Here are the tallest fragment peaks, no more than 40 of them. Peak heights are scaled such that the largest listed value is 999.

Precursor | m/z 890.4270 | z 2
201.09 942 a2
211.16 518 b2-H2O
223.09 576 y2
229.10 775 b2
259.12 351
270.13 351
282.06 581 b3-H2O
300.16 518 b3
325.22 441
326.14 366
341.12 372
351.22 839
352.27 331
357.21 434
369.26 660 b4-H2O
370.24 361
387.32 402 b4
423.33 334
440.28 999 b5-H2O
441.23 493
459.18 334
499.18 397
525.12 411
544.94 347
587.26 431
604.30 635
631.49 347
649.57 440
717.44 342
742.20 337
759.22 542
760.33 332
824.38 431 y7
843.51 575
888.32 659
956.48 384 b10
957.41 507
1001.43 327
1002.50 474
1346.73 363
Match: EVASAPSTVNMEELVGF (very likely)
PTMs: none
Formula: C77H122N18O28S
Calculated mass: 1778.8397 Da
Cleavages seen: 5 of 16
Residues whose order the peaks leave open: E1-V2, A5-N10, M11-V15, G16-F17

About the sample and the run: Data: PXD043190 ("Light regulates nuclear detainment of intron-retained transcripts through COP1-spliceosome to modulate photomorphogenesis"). Sample: Arabidopsis thaliana. Sample conditions: genotype: DCS6 overexpression (YFP tag); treatment: immunoprecipitation bait DCS6 (YFP tag). The digesting enzyme was trypsin. The mass spectrometer used was Orbitrap Fusion, with HCD as the fragmentation method. Low-resolution MS/MS; allow 0.5 m/z on fragment masses.